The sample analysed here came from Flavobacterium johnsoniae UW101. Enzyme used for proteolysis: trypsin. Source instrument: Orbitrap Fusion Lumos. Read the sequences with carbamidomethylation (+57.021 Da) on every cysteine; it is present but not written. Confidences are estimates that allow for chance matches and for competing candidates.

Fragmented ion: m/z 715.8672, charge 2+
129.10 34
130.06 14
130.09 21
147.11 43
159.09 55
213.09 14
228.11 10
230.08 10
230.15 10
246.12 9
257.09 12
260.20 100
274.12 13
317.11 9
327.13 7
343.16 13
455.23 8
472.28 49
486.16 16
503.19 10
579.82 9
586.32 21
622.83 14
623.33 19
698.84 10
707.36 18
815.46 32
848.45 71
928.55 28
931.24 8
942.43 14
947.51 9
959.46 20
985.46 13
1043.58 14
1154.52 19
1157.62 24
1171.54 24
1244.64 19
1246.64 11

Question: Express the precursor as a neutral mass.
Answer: It is 1429.720 Da, since (m/z − 1.00728) × 2 gives that value.

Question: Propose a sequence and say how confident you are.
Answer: {"WSNDLTKNPDIK": 0.99}

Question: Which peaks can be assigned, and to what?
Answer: 129.10: y1-H2O, 130.09: y1-NH3, 147.11: y1, 159.09: imm(W), 213.09: internal-PD, 230.08: internal-ND, 230.15: internal-TK, 246.12: a2, 260.20: y2, 274.12: b2, 317.11: internal-SND, 327.13: internal-NPD, 343.16: internal-NDL, 455.23: internal-KNPD, 472.28: y4, 486.16: b4-NH3, 503.19: b4, 586.32: y5, 622.83: y11(2+), 623.33: y11(2+) isotope, 707.36: prec-NH3(2+), 815.46: y7, 928.55: y8, 942.43: b8-NH3, 959.46: b8, 1043.58: y9, 1154.52: b10-NH3, 1157.62: y10, 1171.54: b10, 1244.64: y11

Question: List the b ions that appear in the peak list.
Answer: b2, b4, b8 and b10.